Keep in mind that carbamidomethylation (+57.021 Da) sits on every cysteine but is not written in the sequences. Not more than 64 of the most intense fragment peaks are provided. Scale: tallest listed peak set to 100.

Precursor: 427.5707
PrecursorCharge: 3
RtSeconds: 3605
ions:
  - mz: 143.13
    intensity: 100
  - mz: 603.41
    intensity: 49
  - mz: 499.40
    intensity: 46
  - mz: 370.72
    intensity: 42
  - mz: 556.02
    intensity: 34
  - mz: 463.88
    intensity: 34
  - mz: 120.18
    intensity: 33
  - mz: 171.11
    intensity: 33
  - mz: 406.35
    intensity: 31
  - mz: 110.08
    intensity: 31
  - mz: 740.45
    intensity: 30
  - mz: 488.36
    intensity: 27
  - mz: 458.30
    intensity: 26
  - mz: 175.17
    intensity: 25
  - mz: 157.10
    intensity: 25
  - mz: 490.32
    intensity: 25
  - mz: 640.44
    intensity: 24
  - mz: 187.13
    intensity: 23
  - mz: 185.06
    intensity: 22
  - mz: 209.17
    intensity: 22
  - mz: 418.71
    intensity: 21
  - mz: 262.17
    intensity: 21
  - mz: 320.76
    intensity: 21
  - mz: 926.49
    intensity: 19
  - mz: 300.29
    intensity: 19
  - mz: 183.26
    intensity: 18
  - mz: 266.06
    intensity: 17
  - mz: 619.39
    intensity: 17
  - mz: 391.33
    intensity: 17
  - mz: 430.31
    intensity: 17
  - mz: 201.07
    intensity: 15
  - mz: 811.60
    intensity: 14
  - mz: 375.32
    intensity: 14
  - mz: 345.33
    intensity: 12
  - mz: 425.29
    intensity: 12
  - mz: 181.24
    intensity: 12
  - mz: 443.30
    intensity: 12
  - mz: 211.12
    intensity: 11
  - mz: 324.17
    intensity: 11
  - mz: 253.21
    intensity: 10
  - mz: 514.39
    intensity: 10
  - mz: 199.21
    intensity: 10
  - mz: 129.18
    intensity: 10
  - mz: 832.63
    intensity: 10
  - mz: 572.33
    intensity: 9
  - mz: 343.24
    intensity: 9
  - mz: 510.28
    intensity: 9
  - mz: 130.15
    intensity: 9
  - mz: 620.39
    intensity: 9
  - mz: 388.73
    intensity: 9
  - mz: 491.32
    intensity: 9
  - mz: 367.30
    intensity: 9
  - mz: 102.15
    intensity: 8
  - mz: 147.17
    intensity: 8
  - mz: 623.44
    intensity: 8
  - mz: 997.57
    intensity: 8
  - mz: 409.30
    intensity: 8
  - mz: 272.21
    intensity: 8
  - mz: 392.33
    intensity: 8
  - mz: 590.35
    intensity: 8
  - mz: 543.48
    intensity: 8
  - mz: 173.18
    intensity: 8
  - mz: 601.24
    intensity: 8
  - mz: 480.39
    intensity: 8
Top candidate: AVLADAHDISLR (99%)
Modified residues: none
Molecular formula: C55H93N17O18
Theoretical neutral mass: 1279.6884 Da
Error: +1.4 ppm
Order not shown by the fragments: A1-V2, S10-L11
Assignments: 143.13 = a2 | 603.41 = y5 | 499.40 = y9++ | 370.72 = y6++ | 556.02 = y10++ | 463.88 = y8++ | 171.11 = b2 | 406.35 = y7++ | 110.08 = H immonium | 740.45 = y6 | 488.36 = y4 | 175.17 = y1 | 157.10 = y1-H2O | 262.17 = b6-H2O++ | 926.49 = y8 | 811.60 = y7 | 375.32 = y3 | 997.57 = y9

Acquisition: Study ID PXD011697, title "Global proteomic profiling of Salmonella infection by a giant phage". The sample originates from Salmonella phage SPN3US. Conditions of this sample: material: cells; medium: M9CA medium with glucose. Proteins were digested with trypsin. MS instrument: Orbitrap Fusion Lumos. Low-resolution MS/MS; allow 0.5 m/z on fragment masses.